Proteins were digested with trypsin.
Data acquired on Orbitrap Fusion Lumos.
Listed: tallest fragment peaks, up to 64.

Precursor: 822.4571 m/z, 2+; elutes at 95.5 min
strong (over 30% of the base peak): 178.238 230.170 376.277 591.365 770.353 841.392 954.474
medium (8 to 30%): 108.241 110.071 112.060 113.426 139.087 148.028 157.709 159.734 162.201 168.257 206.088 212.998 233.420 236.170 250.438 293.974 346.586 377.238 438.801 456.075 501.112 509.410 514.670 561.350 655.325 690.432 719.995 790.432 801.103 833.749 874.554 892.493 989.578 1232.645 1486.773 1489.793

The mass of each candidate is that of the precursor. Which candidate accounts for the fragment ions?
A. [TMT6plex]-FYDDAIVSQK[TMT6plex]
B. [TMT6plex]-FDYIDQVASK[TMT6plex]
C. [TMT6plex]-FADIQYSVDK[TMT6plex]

Answer: A

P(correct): 0.99
Explained peaks: 376.28 = y1; 591.37 = y3; 690.43 = y4; 874.55 = y6; 989.58 = y7; 377.24 = b1; 655.33 = b3; 770.35 = b4; 841.39 = b5; 954.47 = b6; 230.17 = whole tag